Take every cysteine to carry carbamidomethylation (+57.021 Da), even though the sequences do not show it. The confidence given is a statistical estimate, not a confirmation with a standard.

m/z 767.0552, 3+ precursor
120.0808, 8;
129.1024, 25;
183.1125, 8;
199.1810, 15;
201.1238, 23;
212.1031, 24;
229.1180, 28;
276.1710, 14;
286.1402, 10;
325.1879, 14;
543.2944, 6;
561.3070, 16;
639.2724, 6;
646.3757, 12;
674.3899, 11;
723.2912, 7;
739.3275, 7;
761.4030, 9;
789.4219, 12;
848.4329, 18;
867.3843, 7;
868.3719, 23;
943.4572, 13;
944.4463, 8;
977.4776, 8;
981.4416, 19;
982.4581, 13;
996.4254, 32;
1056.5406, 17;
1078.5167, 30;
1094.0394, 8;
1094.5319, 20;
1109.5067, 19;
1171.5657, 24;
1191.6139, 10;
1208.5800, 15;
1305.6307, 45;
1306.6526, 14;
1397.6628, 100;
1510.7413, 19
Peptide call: IDLGDFKLPEN(deam)LNDEYFKK
Reliability: 85%
PTMs: deamidation on N11
Mass error: +0.8 ppm
Intensity explained: 39%
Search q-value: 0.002
Organism: Trichoplusia ni
Neutral mass: 2298.144 Da
Order taken from the database: I1-D2, L3-K7, P9-E10, N13-K19
Fragment assignments: y7 (943.4572), y8 (1056.5406), y9 (1171.5657), y11 (1397.6628), y12 (1510.7413), b2 (229.1180), b7 (789.4219), y1-H2O (129.1024), a2 (201.1238), int. DLG (286.1402), immonium F (120.0808)

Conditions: Organisms in this study: Spodoptera frugiperda and Trichoplusia ni. The sample: strain: High Five; material: cells; extract: tryptic peptides, high pH reversed-phase prefractionated; method: MaxQuant Andromeda peak list, HCD FTMS. The peptides result from digestion with trypsin. Processing: isotope clusters collapsed and converted to charge 1; other peaks left as measured.